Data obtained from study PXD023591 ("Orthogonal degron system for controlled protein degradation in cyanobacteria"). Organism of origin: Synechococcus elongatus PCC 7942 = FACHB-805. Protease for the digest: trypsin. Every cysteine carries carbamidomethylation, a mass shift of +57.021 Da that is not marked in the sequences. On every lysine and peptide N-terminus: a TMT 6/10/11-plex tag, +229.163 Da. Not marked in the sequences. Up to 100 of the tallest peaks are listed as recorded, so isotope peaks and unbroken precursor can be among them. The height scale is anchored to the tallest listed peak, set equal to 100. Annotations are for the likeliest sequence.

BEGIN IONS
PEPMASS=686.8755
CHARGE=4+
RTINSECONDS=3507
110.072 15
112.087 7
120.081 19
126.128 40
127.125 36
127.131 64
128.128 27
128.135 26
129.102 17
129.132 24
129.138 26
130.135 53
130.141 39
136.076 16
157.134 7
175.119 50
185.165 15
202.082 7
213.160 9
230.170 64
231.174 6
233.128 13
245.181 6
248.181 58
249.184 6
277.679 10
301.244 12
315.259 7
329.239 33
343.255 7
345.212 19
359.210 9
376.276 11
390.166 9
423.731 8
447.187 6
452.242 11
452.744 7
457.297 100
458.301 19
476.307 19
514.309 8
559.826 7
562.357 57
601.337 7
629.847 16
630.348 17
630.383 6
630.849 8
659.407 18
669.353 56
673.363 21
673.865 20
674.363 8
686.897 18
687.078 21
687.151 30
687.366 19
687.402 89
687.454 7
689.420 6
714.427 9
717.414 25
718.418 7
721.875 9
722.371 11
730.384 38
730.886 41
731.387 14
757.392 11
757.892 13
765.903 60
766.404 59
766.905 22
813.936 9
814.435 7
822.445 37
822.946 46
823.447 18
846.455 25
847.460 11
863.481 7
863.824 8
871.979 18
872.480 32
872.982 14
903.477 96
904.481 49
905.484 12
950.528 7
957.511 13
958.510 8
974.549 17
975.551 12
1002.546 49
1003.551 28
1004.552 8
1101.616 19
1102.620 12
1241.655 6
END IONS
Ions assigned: 175.119 -> y1 +R | 601.337 -> y11 2+ | 629.847 -> y12 2+ +G | 673.363 -> y13 2+ +S | 730.384 -> y14 2+ +N | 765.903 -> y15 2+ +A | 822.445 -> y16 2+ +I | 871.979 -> y17 2+ +V | 329.239 -> b1 +V | 457.297 -> b2 +Q | 717.414 -> b4 +PY | 846.455 -> b5 +E | 903.477 -> b6 +G | 1002.546 -> b7 +V | 1101.616 -> b8 +V | 514.309 -> y4-NH3 | 714.427 -> y6-NH3 | 957.511 -> y8-NH3 | 1241.655 -> y12-NH3 | 721.875 -> y14-NH3 2+ | 757.392 -> y15-NH3 2+ | 813.936 -> y16-NH3 2+ | 301.244 -> a1 | 689.420 -> a4 | 974.549 -> a7 | 185.165 -> VI-CO internal | 202.082 -> NS internal | 213.160 -> VI internal | 390.166 -> PYE internal | 447.187 -> PYEG internal | 112.087 -> imm(R-NH3) | 136.076 -> imm(Y) | 230.170 -> tag ion | 126.128 -> reporter ion | 127.125 -> reporter ion | 127.131 -> reporter ion | 128.128 -> reporter ion | 128.135 -> reporter ion | 129.132 -> reporter ion | 129.138 -> reporter ion | 130.135 -> reporter ion | 130.141 -> reporter ion | 231.174 -> tag ion isotope | 458.301 -> b2 isotope | 630.348 -> y12 2+ isotope | 630.849 -> y12 2+ 2nd isotope | 673.865 -> y13 2+ isotope | 674.363 -> y13 2+ 2nd isotope | 718.418 -> b4 isotope | 722.371 -> y14-NH3 2+ isotope | 730.886 -> y14 2+ isotope | 731.387 -> y14 2+ 2nd isotope | 757.892 -> y15-NH3 2+ isotope | 766.404 -> y15 2+ isotope | 766.905 -> y15 2+ 2nd isotope | 814.435 -> y16-NH3 2+ isotope | 822.946 -> y16 2+ isotope | 823.447 -> y16 2+ 2nd isotope | 847.460 -> b5 isotope | 872.480 -> y17 2+ isotope | 872.982 -> y17 2+ 2nd isotope | 904.481 -> b6 isotope | 905.484 -> b6 2nd isotope | 958.510 -> y8-NH3 isotope | 975.551 -> a7 isotope | 1003.551 -> b7 isotope | 1004.552 -> b7 2nd isotope | 1102.620 -> b8 isotope
Sequences that fit: {"VQPYEGVVIANSGGGINESITVRR": "99%"}
Calculated mass: 2743.4820 Da
Cleavages seen: 13 of 23
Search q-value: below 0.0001
Protein's organism: Synechococcus elongatus
Precursor neutral mass: 2743.473 Da
Order not fixed by the main ion series: P3-Y4, G14-R23